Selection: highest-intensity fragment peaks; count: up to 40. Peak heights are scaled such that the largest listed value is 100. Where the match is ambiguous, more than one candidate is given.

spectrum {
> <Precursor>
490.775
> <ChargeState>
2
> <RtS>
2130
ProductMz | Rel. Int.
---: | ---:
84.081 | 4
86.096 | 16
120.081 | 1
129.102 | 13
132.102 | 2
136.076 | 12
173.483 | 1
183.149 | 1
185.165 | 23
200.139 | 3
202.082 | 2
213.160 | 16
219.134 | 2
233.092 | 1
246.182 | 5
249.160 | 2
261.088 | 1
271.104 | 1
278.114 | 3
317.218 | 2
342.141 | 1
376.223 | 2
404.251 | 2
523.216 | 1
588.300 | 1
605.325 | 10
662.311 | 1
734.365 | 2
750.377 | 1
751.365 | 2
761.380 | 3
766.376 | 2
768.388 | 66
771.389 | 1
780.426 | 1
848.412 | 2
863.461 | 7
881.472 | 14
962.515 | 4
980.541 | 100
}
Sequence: VLYNSSAKV
Confidence: 0.99
Also possible: none close
Calculated monoisotopic mass: 979.5338 Da; Taxon: Homo sapiens; Neutral mass: 979.535 Da; Order not fixed by the main ion series: N4-S5
Fragment annotation:
y2: 246.18
y3: 317.22
y4: 404.25
y6: 605.33
y7: 768.39
y8: 881.47
b2: 213.16
b3: 376.22
b8: 863.46
y6-NH3: 588.30
y7-H2O: 750.38
y7-NH3: 751.37
a2: 185.17
p: 980.54
internal-AK: 200.14
internal-NS: 202.08
internal-YN: 278.11
imm(K-NH3): 84.08
imm(L/I): 86.10
imm(Y): 136.08

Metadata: The sample was taken from Homo sapiens. Conditions of this sample: run type: fraction series; strain: SK-N-MC expressing HLA-A*02:01; material: cells; health: Ewing sarcoma; treatment: untreated; extract: HLA class I peptides (bb7.2 immunoprecipitation); fraction: 3. Note that the peptides were measured with no protease digestion. Tandem mass spectra were obtained on Orbitrap Fusion.